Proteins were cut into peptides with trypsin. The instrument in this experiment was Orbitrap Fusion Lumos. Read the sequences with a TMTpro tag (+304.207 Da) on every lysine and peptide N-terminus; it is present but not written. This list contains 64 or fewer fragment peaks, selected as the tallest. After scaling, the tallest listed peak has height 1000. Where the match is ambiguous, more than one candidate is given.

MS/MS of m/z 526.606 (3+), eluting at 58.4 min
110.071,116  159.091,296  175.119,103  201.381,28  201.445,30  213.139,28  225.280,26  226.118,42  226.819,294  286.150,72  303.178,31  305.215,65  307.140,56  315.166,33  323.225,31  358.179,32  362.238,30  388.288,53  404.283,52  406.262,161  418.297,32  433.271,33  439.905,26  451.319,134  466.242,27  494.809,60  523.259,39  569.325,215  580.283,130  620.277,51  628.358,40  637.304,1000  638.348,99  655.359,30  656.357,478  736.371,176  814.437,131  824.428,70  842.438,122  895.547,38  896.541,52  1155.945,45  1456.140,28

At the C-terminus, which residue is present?
It is arginine (R).

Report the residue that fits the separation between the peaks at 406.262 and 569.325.
The interval measures 163.063 and matches tyrosine (Y), residue mass 163.063.

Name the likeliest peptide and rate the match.
TYSWVGGGYQR (confidence 99%)

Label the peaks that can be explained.
637.304 y6 | 656.357 b3 | 159.091 imm(W) | 569.325 b2 | 736.371 y7 | 406.262 b1 | 814.437 a4 | 580.283 y5 | 842.438 b4 | 175.119 y1 | 638.348 b3-H2O | 286.150 y2-NH3 | 824.428 b4-H2O | 305.215 tag ion | 620.277 y6-NH3 | 628.358 a3 | 523.259 y4 | 303.178 y2 | 466.242 y3

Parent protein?
Porin (Bd0574, Q6MQA4), residues 239 to 249.